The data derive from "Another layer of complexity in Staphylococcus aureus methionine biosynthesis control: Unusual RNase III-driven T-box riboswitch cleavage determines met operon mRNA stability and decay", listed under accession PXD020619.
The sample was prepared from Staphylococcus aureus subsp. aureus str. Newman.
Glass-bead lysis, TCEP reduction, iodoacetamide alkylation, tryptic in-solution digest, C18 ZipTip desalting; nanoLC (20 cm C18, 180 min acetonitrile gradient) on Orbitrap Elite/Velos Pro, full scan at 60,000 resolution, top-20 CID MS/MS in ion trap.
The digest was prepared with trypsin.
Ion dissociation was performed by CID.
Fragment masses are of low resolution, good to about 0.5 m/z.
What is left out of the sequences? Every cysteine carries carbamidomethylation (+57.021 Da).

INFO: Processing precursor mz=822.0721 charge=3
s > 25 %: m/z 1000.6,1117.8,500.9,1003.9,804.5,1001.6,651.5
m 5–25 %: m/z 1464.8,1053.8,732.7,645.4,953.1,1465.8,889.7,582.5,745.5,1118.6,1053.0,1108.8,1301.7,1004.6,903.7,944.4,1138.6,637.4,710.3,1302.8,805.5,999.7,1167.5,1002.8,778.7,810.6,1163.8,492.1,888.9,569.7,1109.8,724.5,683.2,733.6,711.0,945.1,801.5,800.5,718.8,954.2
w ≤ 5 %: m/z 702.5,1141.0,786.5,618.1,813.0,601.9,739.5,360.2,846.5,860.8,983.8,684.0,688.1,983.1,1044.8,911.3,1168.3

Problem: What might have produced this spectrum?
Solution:
1. MVEVTQGAHANYYPGNPPLHLR [90%]

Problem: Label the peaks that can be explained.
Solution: y7 846.5; y8 903.7; y9 1000.6; y9^2 500.9; y10 1163.8; y10^2 582.5; y15^2 860.8; y16^2 888.9; y17^2 953.1; y18^2 1003.9; y19^2 1053.0; y20^2 1117.8; b3 360.2; b7 745.5; b11 1138.6; b12 1301.7; b12^2 651.5; b13 1464.8; y20-H2O^2 1108.8; y9+i 1001.6; b12+i 1302.8; b13+i 1465.8

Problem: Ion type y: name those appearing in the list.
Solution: y7, y8, y9, y10, y15, y16, y17, y18, y19 and y20.

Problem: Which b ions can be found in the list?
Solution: b3, b7, b11, b12 and b13.

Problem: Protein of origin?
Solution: Coenzyme A disulfide reductase (cdr, A0A5S9ETS7), residues 350 to 371.